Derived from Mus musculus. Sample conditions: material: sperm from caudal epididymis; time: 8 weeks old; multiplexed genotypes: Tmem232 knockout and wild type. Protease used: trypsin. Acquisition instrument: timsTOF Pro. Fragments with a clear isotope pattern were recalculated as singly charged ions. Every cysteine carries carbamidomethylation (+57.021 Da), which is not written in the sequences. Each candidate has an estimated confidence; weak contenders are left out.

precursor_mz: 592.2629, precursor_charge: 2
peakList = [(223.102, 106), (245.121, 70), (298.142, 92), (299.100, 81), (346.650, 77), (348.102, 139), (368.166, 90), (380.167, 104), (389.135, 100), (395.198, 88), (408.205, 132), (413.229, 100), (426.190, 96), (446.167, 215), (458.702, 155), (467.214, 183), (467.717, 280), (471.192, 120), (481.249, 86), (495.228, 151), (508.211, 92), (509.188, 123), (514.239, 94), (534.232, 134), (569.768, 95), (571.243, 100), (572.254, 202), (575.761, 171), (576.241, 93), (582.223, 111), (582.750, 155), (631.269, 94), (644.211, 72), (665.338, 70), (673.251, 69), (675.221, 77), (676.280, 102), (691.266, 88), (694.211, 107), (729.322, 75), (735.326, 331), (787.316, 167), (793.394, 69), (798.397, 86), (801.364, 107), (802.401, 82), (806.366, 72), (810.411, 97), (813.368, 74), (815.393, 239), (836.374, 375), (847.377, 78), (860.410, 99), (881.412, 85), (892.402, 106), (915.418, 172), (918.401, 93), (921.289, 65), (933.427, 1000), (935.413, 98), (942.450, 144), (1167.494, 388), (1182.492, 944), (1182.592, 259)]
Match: SYPTYCHQK
Chance of being right: 0.98
Next best: none found
PTMs: only the fixed ones | Molecular formula: C52H74N14O16S | Calculated mass: 1182.5128 Da | Precursor mass error: -1.3 ppm | Share of listed intensity explained: 28% | From protein: Complement factor I (Cfi, Q61129) | Protein's organism: Mus musculus | Observed mass: 1182.511 Da
Peak labels: 368.166 y5++; 395.198 y3-NH3+; 458.702 y7-NH3++; 467.214 y7++; 572.254 y4+; 735.326 y5+; 787.316 internal PTYCHQ; 836.374 y6+; 915.418 y7-H2O+; 933.427 y7+